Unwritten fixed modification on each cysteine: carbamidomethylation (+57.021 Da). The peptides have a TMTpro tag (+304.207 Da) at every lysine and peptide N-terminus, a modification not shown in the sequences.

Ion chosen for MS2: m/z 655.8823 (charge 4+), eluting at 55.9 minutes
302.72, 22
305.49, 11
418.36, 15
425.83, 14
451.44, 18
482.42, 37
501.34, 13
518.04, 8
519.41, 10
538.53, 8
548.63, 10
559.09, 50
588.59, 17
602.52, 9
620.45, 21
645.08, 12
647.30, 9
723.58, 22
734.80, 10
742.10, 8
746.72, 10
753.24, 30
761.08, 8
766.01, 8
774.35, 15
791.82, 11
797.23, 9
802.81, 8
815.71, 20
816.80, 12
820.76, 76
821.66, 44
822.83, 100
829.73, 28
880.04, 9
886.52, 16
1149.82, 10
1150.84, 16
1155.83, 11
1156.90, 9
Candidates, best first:
#1 IKIPDLTDVNAIDRWSR (confident)
Backbone bonds with an ion: 8 of 16 | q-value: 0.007 | From protein: Gamma-aminobutyric acid receptor subunit beta-3 (Gabrb3, P63080) | Residues: 437-453 | Taxon: Mus musculus | Residues the ladder does not order: P4-D5, T7-D8, N10-D13, R14-R17
Matched peaks: y4(2+) = 302.72, y9(2+) = 559.09, y12(2+) = 723.58, y14(2+) = 829.73, b1 = 418.36, b2(2+) = 425.83, b3(2+) = 482.42, b5(2+) = 588.59, b6(2+) = 645.08, b8(2+) = 753.24, b9(2+) = 802.81, a2 = 822.83

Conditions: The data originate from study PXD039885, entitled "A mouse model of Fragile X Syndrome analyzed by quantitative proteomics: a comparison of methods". The sample was obtained from Mus musculus. Cryopulverized cerebellum lysed by sonication, DTT/CAA, SP3 cleanup and on-bead Trypsin/LysC digestion; TMTpro labeling and high pH reverse phase fractionation; EASY-nLC 1200, 50 cm EASY-Spray column, Orbitrap Eclipse with MS2, SPS-MS3 or RTS-MS3 acquisition. Sample details: material: cerebellum; tmt mix: wild type and Fmr1 knockout. Cleavage enzyme: trypsin. Mass spectrometer: Orbitrap Eclipse. Fragmentation method: HCD. The fragment scans are low resolution (about ±0.5 m/z).